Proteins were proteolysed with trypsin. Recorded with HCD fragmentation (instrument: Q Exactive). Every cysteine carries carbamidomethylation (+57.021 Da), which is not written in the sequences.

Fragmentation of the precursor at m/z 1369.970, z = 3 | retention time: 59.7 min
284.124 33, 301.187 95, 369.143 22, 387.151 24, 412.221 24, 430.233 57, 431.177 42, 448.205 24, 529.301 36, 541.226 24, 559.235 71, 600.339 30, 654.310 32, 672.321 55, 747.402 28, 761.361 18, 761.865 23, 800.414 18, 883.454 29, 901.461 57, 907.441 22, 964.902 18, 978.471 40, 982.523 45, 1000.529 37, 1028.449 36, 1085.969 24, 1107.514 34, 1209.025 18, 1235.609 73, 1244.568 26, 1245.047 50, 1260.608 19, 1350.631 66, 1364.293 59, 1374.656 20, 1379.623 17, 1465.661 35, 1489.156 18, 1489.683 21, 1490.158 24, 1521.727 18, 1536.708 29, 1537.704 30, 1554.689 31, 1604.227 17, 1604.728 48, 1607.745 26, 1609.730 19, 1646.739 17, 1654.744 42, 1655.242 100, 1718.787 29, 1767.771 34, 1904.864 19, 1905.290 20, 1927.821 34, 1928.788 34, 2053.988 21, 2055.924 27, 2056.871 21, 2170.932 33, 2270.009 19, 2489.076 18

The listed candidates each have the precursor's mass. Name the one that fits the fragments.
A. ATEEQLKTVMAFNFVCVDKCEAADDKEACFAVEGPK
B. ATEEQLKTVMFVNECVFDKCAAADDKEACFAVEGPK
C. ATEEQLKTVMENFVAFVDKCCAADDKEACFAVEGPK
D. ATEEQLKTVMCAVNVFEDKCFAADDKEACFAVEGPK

It's C: ATEEQLKTVMENFVAFVDKCCAADDKEACFAVEGPK.

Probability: 99%
Ions assigned:
mz,ion
284.124,b3-H2O
301.187,y3
369.143,int(EEQ-H2O)
387.151,int(EEQ)
412.221,y4-H2O
430.233,y4
431.177,b4
529.301,y5
541.226,b5-H2O
559.235,b5
600.339,y6
654.310,b6-H2O
672.321,b6
747.402,y7
761.361,b13^2
761.865,b13^2 M+1
800.414,b7
883.454,b8-H2O
901.461,b8
907.441,y8
978.471,y9
982.523,b9-H2O
1000.529,b9
1028.449,y18^2
1085.969,y19^2
1107.514,y10
1209.025,y21^2
1235.609,y11
1244.568,y22^2
1260.608,b11
1350.631,y12
1364.293,precursor-NH3^3
1374.656,b12
1379.623,b24^2
1465.661,y13
1489.156,y26^2
1521.727,b13
1536.708,y14
1537.704,y14 M+1
1554.689,y27^2
1604.227,y28^2
1604.728,y28^2 M+1
1607.745,y15
1654.744,y29^2
1655.242,y29^2 M+1
1718.787,y30^2
1767.771,y16
1927.821,y17
2055.924,y18
2170.932,y19
2270.009,y20